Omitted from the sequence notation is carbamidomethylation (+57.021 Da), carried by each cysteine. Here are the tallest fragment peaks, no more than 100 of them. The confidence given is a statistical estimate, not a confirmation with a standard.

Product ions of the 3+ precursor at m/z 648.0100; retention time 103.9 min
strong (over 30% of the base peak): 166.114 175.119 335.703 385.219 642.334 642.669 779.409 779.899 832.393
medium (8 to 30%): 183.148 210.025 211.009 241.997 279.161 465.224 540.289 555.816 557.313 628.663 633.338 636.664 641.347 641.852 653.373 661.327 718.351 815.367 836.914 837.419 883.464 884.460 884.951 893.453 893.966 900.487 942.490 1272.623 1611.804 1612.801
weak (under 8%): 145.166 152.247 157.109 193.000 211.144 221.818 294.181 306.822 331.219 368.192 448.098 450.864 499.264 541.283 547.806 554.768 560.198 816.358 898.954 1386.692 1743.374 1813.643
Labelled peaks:
* 175.12 = y1
* 331.22 = y2
* 166.11 = y2^2
* 557.31 = y4
* 279.16 = y4^2
* 335.70 = y5^2
* 900.49 = y7
* 555.82 = y9^2
* 641.35 = y11^2
* 779.41 = y13^2
* 836.91 = y14^2
* 893.45 = y15^2
* 385.22 = b3
* 661.33 = b5
* 718.35 = b6
* 832.39 = b7
* 465.22 = b8^2
* 1272.62 = b11
* 1611.80 = b14
* 884.46 = b15^2
* 157.11 = y1-18
* 540.29 = y4-17
* 653.37 = y5-17
* 883.46 = y7-17
* 884.95 = y15-17^2
* 368.19 = b3-17
* 815.37 = b7-17
* 633.34 = a5
* 642.33 = p-17^3
* 183.15 = int(PL-28)
* 211.14 = int(PL)
* 641.85 = y11^2 13C
* 642.67 = p-17^3 13C
* 837.42 = y14^2 13C
Rank 1: RLDFEGNPLTELPERR (99%)
Elemental formula: C84H136N26O27
Calculated mass: 1941.0068 Da
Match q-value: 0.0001
Order not fixed by the main ion series: F4-E5, T10-E11, P13-E14

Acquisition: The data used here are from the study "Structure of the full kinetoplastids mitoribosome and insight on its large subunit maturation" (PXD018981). The study covers Leishmania tarentolae and Trypanosoma cruzi cruzi. The digest was prepared with trypsin. Recorded on Q Exactive.